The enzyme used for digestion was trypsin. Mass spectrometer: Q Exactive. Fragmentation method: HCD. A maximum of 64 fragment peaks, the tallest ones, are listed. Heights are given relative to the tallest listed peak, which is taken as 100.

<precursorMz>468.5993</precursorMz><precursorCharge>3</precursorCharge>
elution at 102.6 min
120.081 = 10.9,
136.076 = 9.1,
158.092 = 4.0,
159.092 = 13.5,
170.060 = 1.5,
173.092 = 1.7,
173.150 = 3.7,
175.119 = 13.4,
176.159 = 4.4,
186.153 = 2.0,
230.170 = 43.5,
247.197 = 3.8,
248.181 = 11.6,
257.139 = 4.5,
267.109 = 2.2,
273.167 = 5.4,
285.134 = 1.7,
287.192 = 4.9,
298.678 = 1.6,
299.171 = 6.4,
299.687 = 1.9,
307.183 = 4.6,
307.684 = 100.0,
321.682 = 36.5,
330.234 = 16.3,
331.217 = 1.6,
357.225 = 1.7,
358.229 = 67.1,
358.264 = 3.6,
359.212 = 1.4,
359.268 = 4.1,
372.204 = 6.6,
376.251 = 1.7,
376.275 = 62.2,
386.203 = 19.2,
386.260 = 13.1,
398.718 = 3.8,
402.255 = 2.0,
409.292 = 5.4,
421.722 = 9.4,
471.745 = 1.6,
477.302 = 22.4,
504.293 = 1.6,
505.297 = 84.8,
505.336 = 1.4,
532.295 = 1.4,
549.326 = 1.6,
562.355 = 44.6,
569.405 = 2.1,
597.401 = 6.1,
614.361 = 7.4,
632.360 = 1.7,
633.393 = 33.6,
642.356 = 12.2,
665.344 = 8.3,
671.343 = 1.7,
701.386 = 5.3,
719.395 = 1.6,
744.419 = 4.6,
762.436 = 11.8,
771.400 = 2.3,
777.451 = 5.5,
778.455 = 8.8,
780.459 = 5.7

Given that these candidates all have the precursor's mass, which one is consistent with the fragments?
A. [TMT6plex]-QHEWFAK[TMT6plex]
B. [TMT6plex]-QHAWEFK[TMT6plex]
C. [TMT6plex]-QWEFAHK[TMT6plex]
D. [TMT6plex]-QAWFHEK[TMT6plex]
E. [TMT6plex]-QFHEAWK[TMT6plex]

[TMT6plex]-QFHEAWK[TMT6plex], labeled E.

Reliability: 99%
Interpreted peaks: 505.297 -> b(2), 358.229 -> b(1), 376.275 -> y(1), 562.355 -> y(2), 230.170 -> tag ion, 321.682 -> b(3)++, 633.393 -> y(3), 477.302 -> a(2), 386.203 -> b(4)++, 330.234 -> a(1), 159.092 -> immonium W, 642.356 -> b(3), 762.436 -> y(4), 120.081 -> immonium F, 421.722 -> b(5)++, 614.361 -> a(3), 273.167 -> y(2)-NH3++, 744.419 -> y(4)-H2O, 257.139 -> internal FH-CO, 358.264 -> y(1)-H2O, 771.400 -> b(4), 267.109 -> internal HE, 285.134 -> internal FH